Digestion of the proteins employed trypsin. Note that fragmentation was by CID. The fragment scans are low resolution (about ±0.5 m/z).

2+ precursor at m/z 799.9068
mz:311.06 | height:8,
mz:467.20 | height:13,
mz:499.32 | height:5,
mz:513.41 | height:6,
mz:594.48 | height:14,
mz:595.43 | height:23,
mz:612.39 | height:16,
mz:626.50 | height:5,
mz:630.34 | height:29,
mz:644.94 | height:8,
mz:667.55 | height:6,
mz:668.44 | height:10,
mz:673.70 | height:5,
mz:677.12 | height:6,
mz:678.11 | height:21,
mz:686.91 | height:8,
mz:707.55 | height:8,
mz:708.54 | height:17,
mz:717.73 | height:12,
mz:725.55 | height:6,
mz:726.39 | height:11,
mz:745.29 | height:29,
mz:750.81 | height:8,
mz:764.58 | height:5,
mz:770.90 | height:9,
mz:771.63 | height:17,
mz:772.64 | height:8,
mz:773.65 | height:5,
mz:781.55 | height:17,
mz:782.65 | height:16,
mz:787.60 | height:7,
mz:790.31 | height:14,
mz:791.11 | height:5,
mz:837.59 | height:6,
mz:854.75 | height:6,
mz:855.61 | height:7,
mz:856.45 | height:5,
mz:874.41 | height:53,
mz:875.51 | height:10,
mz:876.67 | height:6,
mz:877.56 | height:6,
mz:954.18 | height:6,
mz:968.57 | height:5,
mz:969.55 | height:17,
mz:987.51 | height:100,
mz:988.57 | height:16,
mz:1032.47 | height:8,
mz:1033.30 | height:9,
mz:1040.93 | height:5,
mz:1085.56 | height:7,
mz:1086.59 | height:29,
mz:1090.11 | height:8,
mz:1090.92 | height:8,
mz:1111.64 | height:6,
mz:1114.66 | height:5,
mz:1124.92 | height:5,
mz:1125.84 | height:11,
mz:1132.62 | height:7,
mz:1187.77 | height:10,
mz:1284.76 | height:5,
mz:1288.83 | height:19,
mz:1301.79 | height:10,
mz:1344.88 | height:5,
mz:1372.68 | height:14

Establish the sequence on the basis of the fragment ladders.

Precursor record: m/z 799.9068 | charge 2+ | neutral mass 1597.799 Da.

Take water plus a proton (19.018) as the start and read the y series from the C-terminus:
y2 311.06: +292.04 = a gap that fits E + Y (order open)
y3 467.20: +156.14 = R
y4 630.34: +163.14 = Y
y5 745.29: +114.95 = D
y6 874.41: +129.12 = E
y7 987.51: +113.10 = L/I
y8 1086.59: +99.08 = V
y9 1187.77: +101.18 = T
y10 1301.79: +114.02 = N
y11 1372.68: +70.89 = A
The whole peptide (MH+) lies 226.13 above the last y ion, matching a gap that fits E + P, or L/I + L/I (order open)

b ions read from the N-terminal end; the starting point is a proton (1.007):
b? 513.41: +512.40 = a gap that this step does not resolve
b? 612.39: +98.98 = V
b? 725.55: +113.16 = L/I
b? 969.55: +244.00 = a gap that fits D + E, or F + P, or L/I + M, or M(+15.99) + P (order open)
b? 1132.62: +163.07 = Y
b? 1288.83: +156.21 = R
Mass difference, last b ion to MH+ minus H2O: 291.97 = a gap that fits E + Y (order open)

That gives [gap 226.13]ANTVLEDYR[gap 292.04]; these steps do not settle the rest. I and L are not distinguished.

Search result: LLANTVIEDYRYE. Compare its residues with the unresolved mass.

226.13: LL, 226.168 by calculation
292.04: YE, 292.106 by calculation
Whole peptide: calculated 1597.799 Da, measured 1597.799.

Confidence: firm
Fragment annotation: y7 = 987.51; y6 = 874.41; y5 = 745.29; y8 = 1086.59; y4 = 630.34; b6-NH3 = 595.43; y11-H2O^2+ = 678.11; b11 = 1288.83; b9 = 969.55; b7-NH3 = 708.54; b6 = 612.39; y7 isotope = 988.57; y9^2+ or b6-H2O = 594.48; y11 = 1372.68; y3 = 467.20; b12^2+ = 726.39; y6 isotope = 875.51; y10 = 1301.79; y9 = 1187.77; y2 = 311.06; y11^2+ = 686.91; b7-H2O = 707.55; b11^2+ = 644.94; b10 = 1132.62; b7 = 725.55; b5 = 513.41; b8-NH3 = 837.59; b10-H2O = 1114.66